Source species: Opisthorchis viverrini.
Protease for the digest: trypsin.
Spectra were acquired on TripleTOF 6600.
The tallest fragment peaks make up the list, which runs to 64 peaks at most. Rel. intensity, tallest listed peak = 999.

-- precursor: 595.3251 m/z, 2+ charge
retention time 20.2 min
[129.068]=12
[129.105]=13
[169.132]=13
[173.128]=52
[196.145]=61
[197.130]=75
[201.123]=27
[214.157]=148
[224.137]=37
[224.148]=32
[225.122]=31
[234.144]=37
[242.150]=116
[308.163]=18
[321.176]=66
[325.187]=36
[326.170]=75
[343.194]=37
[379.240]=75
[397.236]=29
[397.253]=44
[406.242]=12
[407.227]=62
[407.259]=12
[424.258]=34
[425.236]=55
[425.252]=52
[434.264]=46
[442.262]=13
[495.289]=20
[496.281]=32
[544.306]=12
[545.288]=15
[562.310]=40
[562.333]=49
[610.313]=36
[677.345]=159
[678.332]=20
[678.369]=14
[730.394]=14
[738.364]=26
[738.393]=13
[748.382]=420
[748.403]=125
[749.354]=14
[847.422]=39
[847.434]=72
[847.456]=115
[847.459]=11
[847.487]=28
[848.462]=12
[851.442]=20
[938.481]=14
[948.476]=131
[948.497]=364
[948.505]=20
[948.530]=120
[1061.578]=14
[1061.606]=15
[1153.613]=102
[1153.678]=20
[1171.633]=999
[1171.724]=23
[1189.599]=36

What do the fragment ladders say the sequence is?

Given a precursor m/z of 595.3251 and a charge of 2+, the neutral mass equals 1188.636 Da.

y ladder, read from the C-terminal end, beginning with water plus a proton (19.018):
y2 234.144: +215.126 = maybe K + S; order not shown
y3 321.176: +87.032 = S
y4 434.264: +113.088 = L/I
y5 562.310: +128.046 = Q
y6 677.345: +115.035 = D
y7 748.382: +71.037 = A
y8 847.456: +99.074 = V
y9 948.497: +101.041 = T
y10 1061.578: +113.081 = L/I
Last y ion to MH+: 128.06 = Q

b-ion ladder, read starting at the N-terminus, from a single proton (1.007):
b2 242.150: +241.143 = maybe L/I + Q; order not shown
b3 343.194: +101.044 = T
b4 442.262: +99.068 = V

These steps get as far as QLTVADQLS<215.126>, leaving the gaps open. Each L may be isoleucine.

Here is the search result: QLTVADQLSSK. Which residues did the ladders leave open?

215.126: SK, 215.127 by calculation
Whole peptide: calculated 1188.635 Da, measured 1188.636.

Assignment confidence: 99%
Peak annotations:
y2 +SK: 234.144
y3 +S: 321.176
y4 +L: 434.264
y5 +Q: 562.310
y6 +D: 677.345
y7 +A: 748.382
y8 +V: 847.456
y9 +T: 948.497
y10 +L: 1061.578
b2 +QL: 242.150
b3 +T: 343.194
b4 +V: 442.262
y5-18: 544.306
y5-17: 545.288
b2-18: 224.137
b2-17: 225.122
b3-18: 325.187
b3-17: 326.170
b4-18: 424.258
b4-17: 425.236
b5-18: 495.289
b5-17: 496.281
b6-18: 610.313
b7-18: 738.364
b9-18: 938.481
a2: 214.157
TV-28 internal: 173.128
TV internal: 201.123
y8 isotope: 848.462